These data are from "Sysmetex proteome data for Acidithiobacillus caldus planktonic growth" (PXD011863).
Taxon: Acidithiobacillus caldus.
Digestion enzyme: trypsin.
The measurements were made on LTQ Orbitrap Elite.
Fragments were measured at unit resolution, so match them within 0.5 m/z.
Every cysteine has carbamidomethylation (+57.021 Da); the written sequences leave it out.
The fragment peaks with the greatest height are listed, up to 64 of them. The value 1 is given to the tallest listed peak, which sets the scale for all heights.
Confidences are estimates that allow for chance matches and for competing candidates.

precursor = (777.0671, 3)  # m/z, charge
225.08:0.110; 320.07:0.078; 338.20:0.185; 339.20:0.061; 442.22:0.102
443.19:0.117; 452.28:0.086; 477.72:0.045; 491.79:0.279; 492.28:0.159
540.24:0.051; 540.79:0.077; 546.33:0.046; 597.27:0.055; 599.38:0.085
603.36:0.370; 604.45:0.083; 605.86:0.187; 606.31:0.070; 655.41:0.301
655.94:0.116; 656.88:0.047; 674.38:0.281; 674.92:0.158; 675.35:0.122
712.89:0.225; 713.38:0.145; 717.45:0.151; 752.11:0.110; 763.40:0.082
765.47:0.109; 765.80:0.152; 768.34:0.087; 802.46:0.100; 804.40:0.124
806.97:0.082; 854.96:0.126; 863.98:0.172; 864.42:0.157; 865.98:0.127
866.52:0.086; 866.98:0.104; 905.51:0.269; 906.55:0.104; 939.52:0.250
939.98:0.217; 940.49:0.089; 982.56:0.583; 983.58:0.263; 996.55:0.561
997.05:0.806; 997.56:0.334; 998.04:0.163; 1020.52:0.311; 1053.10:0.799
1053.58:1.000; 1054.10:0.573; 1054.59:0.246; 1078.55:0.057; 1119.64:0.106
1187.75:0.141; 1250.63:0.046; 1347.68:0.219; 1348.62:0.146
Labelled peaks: y5 = 603.36; y6 +N = 717.45; y7 +S = 804.40; y8 +T = 905.51; y9 +D = 1020.52; y10 +V = 1119.64; y11 +M = 1250.63; y12 +P = 1347.68; y12++ = 674.38; y15++ +QRV = 865.98; y16++ +F = 939.52; y17++ +N = 996.55; y18++ +I = 1053.10; b2 +SH = 225.08; b3 +I = 338.20; b4 +N = 452.28; b5 +F = 599.38; b7++ +QR = 442.22; b8 +V = 982.56; b8++ = 491.79; b9++ +P = 540.24; b10++ +M = 605.86; b11++ +V = 655.41; b12++ +D = 712.89; b13++ +T = 763.40; b14++ +S = 806.97; b15++ +N = 863.98; b3-H2O = 320.07; b15-H2O++ = 854.96; y5 isotope = 604.45; y8 isotope = 906.55; b8 isotope = 983.58; y12 isotope = 1348.62
Peptide matches:
1. SHINFQRVPMVDTSNPFIAR, 99%
PTMs: none
Molecular formula: C103H161N31O29S
Monoisotopic mass: 2328.1797 Da
Precursor mass error: -0.1 ppm
Share of listed intensity explained: 55%
Backbone bonds with an ion: 13 of 19
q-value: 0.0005
Order taken from the database: S1-H2, Q6-R7, P16-R20